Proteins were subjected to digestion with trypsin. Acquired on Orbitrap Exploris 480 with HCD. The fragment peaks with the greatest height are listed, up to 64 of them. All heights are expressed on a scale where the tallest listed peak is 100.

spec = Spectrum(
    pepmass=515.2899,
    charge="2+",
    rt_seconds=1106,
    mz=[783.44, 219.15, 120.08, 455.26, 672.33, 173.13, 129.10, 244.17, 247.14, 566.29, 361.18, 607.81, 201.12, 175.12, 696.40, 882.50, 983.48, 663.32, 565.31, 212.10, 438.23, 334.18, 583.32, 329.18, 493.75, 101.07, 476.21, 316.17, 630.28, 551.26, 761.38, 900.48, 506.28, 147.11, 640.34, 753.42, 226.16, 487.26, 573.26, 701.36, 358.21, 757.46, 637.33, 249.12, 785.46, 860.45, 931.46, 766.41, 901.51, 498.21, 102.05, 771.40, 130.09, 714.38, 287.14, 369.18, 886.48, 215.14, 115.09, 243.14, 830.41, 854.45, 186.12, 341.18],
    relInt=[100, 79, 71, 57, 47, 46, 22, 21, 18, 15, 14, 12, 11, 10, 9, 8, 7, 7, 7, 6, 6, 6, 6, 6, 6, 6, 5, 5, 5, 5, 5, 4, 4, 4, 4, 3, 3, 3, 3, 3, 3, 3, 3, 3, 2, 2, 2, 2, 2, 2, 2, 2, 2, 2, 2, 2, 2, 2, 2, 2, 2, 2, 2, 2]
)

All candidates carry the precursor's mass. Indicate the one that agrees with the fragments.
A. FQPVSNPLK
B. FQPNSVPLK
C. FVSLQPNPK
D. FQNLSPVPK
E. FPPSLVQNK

Option C: FVSLQPNPK.

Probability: 0.99
Assigned peaks: 783.44 [y7]; 219.15 [a2]; 120.08 [immonium F]; 455.26 [y4]; 173.13 [internal SL-28]; 129.10 [y1-18]; 244.17 [y2]; 247.14 [b2]; 566.29 [y5-17]; 201.12 [internal SL]; 696.40 [y6]; 882.50 [y8]; 212.10 [internal PN]; 438.23 [y4-17]; 334.18 [b3]; 583.32 [y5]; 329.18 [internal SLQ]; 101.07 [immonium Q]; 316.17 [b3-18]; 506.28 [parent-18(2+)]; 147.11 [y1]; 226.16 [y2-18]; 358.21 [y3]; 766.41 [y7-17]; 130.09 [y1-17]; 341.18 [y3-17]